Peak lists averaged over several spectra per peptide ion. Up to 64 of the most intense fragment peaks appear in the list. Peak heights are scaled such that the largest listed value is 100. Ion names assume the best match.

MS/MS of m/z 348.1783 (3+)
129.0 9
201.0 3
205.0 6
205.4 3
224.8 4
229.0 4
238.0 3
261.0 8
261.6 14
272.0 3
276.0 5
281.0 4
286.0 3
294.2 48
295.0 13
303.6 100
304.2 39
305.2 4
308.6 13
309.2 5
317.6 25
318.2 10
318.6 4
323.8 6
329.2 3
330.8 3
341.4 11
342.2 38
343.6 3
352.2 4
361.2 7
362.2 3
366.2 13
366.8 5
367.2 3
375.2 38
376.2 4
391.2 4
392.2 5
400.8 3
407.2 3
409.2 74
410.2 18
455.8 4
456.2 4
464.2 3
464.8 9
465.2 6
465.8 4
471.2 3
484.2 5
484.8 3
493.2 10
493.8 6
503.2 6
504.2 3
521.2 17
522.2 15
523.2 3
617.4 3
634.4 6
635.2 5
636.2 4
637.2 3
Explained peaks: {"y(1)-18": 129.0, "b(5)(2+)": 261.0, "y(2)": 294.2, "b(6)-18(2+)": 308.6, "b(6)(2+)": 317.6, "precursor-18(3+)": 342.2, "b(7)-18(2+)": 366.2, "b(7)(2+)": 375.2, "y(3)-18": 391.2, "y(3)": 409.2, "y(3) isotope": 410.2, "y(7)(2+)": 464.8, "y(8)(2+)": 493.2, "b(5)": 521.2, "b(6)": 634.4}
First choice: GGKYDLDFK
Chance of being right: 99%
Modifications: none
Share of listed intensity explained: 47%
Bonds covered: 5 of 8

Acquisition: The sample originates from Danio rerio. Peptide fragmentation: CID. Low-resolution MS/MS; allow 0.5 m/z on fragment masses.